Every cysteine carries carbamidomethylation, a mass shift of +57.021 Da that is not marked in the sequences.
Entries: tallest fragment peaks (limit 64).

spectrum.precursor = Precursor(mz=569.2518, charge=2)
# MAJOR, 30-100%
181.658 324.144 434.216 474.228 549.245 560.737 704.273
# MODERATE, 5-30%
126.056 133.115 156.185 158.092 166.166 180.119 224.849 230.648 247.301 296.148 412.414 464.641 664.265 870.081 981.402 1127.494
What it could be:
  RTTDDDMAGR - strong
Modifications: none
Molecular formula: C42H72N16O19S
Precursor mass error: +0.9 ppm
Explained intensity: 46%
Bond coverage: 4 of 9
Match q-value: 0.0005
From protein: Long-chain-fatty-acid--AMP ligase FadD28 (fadD28, P9WQ59)
Taxon: Mycobacterium tuberculosis
Order not shown by the fragments: T2-D4, M7-R10
Identified fragments: 560.737 precursor-NH3^2+ | 434.216 y4 | 704.273 b6 | 549.245 y5 | 474.228 b4 | 981.402 y9 | 664.265 y6 | 158.092 y1-NH3

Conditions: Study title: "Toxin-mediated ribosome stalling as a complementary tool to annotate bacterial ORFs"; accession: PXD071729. Taxonomy: Mycobacterium tuberculosis H37Rv. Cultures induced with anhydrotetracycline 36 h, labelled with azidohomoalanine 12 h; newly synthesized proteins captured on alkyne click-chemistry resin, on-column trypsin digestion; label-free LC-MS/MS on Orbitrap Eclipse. Peptides were generated by digestion with trypsin. Spectrometer: Orbitrap Eclipse.